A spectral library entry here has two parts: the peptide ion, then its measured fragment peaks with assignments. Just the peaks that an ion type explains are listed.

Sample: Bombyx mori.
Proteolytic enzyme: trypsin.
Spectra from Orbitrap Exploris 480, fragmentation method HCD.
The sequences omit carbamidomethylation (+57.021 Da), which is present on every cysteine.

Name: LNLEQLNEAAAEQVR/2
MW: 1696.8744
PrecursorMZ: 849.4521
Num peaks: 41
175.120 20 y1
200.140 14 a2
211.108 13 b2-17
214.157 3 internal QL-28
215.139 6 internal LE-28
228.135 100 b2
240.098 6 internal EQ-18
242.151 4 internal QL
243.134 12 internal LE
258.110 8 internal EQ
274.189 7 y2
339.166 5 internal NLE-18
341.220 24 b3
353.183 4 internal LEQ-18
357.178 12 internal NLE
371.194 19 internal LEQ
402.248 14 y3
453.237 7 b4-17
470.263 10 b4
484.279 8 internal LEQL
531.291 12 y4
580.315 3 b5-18
581.296 6 b5-17
598.321 9 b5
602.327 25 y5
673.365 29 y6
711.407 4 b6
744.403 47 y7
855.427 5 y8-18
873.446 32 y8
969.476 4 y9-18
970.464 9 y9-17
987.489 89 y9
1083.549 4 y10-17
1100.573 58 y10
1210.623 5 y11-18
1211.609 15 y11-17
1228.633 43 y11
1340.660 6 y12-17
1357.676 29 y12
1470.754 8 y13
Certainty: 0.90